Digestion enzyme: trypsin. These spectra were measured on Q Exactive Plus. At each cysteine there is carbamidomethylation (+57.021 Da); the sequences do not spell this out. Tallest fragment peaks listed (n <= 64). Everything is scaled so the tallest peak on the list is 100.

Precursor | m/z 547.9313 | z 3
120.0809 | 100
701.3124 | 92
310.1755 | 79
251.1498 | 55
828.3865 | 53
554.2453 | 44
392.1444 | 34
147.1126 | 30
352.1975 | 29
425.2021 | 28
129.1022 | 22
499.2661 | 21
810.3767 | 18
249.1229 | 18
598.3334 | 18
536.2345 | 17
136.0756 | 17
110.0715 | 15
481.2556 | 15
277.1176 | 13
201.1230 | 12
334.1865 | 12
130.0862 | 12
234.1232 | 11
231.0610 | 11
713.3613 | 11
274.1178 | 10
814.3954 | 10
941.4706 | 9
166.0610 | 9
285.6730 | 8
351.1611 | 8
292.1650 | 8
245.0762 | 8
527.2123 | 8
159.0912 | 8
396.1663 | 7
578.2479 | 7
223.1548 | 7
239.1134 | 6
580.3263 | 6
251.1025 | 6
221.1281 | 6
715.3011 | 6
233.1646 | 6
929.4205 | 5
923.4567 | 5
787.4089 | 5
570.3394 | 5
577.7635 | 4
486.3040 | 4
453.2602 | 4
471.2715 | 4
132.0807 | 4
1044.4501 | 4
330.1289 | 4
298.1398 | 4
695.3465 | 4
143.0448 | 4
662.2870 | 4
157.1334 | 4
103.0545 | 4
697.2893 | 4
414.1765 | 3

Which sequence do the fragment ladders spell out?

The precursor at m/z 547.9313, charge 3+, has a neutral mass of 1640.772 Da.

y series from the C-terminal end, starting value H2O + H+ (19.018):
y1 147.1126: +128.0948 = K
y2 310.1755: +163.0629 = Y
y3 425.2021: +115.0266 = D
y4 554.2453: +129.0432 = E
y5 701.3124: +147.0671 = F
y6 814.3954: +113.0830 = L/I
y7 929.4205: +115.0251 = D
y8 1044.4501: +115.0296 = D
From the final y ion to the whole peptide (MH+): 597.33 = a gap that this step does not resolve

b-ion ladder, read starting at the N-terminus, from a single proton (1.007):
b2 251.1498: +250.1425 = a gap that fits H + L/I (order open)
b3 352.1975: +101.0477 = T
b4 499.2661: +147.0686 = F
b5 598.3334: +99.0673 = V
b6 713.3613: +115.0279 = D
b7 828.3865: +115.0252 = D
b8 941.4706: +113.0841 = L/I

Result: <gap 250.1425>TFVDDLFEDYK, incomplete where a mass is shown. Mass does not tell L from I, so L stands for either.

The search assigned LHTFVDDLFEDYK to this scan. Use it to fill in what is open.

250.1425 = LH (calculated 250.143)
The peptide's calculated mass is 1640.772 Da.

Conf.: very strong, 99%
Assignments: y1 = 147.11; y2 = 310.18; y3 = 425.20; y4 = 554.25; y5 = 701.31; y5++ = 351.16; y6 = 814.40; y7 = 929.42; y8 = 1044.45; b2 = 251.15; b3 = 352.20; b4 = 499.27; b5 = 598.33; b6 = 713.36; b7 = 828.39; b8 = 941.47; y1-H2O = 129.10; y1-NH3 = 130.09; y2-H2O = 292.17; y4-H2O = 536.23; b3-H2O = 334.19; b4-H2O = 481.26; b5-H2O = 580.33; b6-H2O = 695.35; b7-H2O = 810.38; b8-H2O = 923.46; a2 = 223.15; a4 = 471.27; a5 = 570.34; internal-TF-CO = 221.13; internal-DD = 231.06; internal-HT = 239.11; internal-ED = 245.08; internal-TF = 249.12; internal-FE = 277.12; internal-VDD = 330.13; internal-FED = 392.14; Imm-H = 110.07; Imm-F = 120.08; Imm-Y = 136.08